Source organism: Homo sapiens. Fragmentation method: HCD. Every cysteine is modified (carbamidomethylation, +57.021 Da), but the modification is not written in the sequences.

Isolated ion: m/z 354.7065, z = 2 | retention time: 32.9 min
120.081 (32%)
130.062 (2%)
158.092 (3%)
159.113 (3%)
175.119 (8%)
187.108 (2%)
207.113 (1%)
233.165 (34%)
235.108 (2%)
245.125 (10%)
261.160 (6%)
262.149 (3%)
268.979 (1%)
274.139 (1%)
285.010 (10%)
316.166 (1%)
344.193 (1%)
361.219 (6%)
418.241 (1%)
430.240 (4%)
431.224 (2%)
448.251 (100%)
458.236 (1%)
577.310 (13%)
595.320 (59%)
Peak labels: y1 +R (175.119); y2 +S (262.149); y3 +V (361.219); y4 +S (448.251); y5 +F (595.320); b2 +IF (261.160); y1-NH3 (158.092); y2-NH3 (245.125); y3-NH3 (344.193); y4-H2O (430.240); y4-NH3 (431.224); y5-H2O (577.310); a2 (233.165); SV-CO internal (159.113); SV internal (187.108); FS-CO internal (207.113); FS internal (235.108); SVS internal (274.139); immonium F (120.081)
Candidates:
* IFSVSR (0.99)
Calculated monoisotopic mass: 707.3966 Da; Mass error: +2.6 ppm; Cleavages seen: 5 of 5